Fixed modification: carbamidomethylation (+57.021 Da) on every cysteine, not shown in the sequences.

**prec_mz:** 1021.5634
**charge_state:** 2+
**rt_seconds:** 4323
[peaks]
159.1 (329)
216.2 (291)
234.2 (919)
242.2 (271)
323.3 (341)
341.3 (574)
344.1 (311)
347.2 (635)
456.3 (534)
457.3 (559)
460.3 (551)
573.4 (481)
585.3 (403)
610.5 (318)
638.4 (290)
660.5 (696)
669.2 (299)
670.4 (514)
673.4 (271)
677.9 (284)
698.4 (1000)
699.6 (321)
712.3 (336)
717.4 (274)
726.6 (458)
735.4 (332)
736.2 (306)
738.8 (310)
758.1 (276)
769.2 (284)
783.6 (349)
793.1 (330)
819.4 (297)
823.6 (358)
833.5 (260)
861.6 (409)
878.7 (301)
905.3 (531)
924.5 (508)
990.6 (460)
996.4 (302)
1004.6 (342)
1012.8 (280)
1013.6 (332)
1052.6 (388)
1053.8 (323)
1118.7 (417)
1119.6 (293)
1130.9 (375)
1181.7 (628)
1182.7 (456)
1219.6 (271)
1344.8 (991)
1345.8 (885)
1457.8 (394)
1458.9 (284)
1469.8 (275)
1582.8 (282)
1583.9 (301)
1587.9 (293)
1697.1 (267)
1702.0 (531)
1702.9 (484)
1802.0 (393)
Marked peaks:
mz,ion
216.2,y2-H2O+
234.2,y2+
242.2,b2+
323.3,b3-H2O+
341.3,b3+
347.2,y3+
456.3,b4+
460.3,y4+
573.4,y5+
585.3,b5+
610.5,b10++
660.5,y6+
698.4,b6+
699.6,b6+ isotope
735.4,b12++
823.6,y7+
833.5,a7+
861.6,b7+
924.5,y8+
990.6,b8+
1012.8,precursor-H2O++
1052.6,y9+
1118.7,b9+
1119.6,b9+ isotope
1181.7,y10+
1182.7,y10+ isotope
1219.6,b10+
1344.8,y11+
1345.8,y11+ isotope
1457.8,y12+
1458.9,y12+ isotope
1469.8,b12+
1582.8,b13+
1583.9,b13+ isotope
1702.0,y14+
1702.9,y14+ isotope
Candidate peptides:
1. KLVDEIYEQTYSLLLSK	confident
Modified residues: none
Molecular formula: C94H152N20O30
Error: +6.8 ppm
Explained intensity: 64%
Bonds covered: 14 of 16
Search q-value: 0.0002
Source protein: ATP-dependent zinc metallopeptidase, putative (Tb04.1D20.320, Q57Y25)
Neutral mass: 2041.112 Da
Order taken from the database: K1-L2, S16-K17

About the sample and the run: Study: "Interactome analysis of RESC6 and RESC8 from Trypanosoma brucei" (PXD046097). This sample is of Trypanosoma brucei origin. Experimental condition: strain: procyclic form 29-13; material: mitochondrial extract; extract: streptavidin pulldown of biotinylated proteins; genotype: RESC6-TurboID, RESC14 RNAi. The sample was digested using trypsin. Instrument: Orbitrap Fusion Lumos (fragmentation by HCD). Fragment m/z values are accurate only to about 0.5.